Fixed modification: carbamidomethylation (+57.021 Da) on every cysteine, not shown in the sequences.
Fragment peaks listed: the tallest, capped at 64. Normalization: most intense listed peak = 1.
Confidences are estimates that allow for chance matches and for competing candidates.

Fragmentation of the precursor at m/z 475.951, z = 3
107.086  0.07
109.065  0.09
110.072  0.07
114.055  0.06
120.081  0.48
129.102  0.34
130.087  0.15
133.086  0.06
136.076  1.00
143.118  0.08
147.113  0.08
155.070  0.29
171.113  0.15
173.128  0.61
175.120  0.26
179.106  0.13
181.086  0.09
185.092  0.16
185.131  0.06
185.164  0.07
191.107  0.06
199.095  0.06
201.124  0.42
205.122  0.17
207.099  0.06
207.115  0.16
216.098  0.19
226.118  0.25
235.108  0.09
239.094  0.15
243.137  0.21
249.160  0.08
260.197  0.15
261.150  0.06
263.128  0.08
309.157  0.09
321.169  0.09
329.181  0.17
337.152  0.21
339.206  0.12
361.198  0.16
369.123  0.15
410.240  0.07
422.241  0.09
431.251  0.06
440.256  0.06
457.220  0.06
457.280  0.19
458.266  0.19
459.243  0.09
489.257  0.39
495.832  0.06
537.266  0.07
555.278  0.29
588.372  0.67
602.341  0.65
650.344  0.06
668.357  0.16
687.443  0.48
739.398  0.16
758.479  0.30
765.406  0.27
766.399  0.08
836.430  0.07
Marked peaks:
129.102  y1-H2O
130.087  y1-NH3
147.113  y1
173.128  a2
201.124  b2
226.118  PGA internal
260.197  y2
329.181  LSQ internal
339.206  PGAL internal
410.240  PGALA internal
457.280  y4-H2O
458.266  y4-NH3
537.266  b6-H2O
555.278  b6
588.372  y5
650.344  b7-H2O
668.357  b7
687.443  y6
739.398  b8
758.479  y7
Best hit: TVEPGALAVLSQLK
ID confidence: near certain
PTMs: none | Calculated mass: 1424.8239 Da | Share of listed intensity explained: 41% | Bonds covered: 7 of 13 | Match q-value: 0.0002 | Residues the ladder does not order: T1-V2, E3-A6, L10-Q12

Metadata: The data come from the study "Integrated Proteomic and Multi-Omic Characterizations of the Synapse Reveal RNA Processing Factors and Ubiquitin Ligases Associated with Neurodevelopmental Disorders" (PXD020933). Species in the dataset: Homo sapiens and Mus musculus. The proteins underwent trypsin digestion. The mass spectrometer used was Q Exactive, with HCD as the fragmentation method.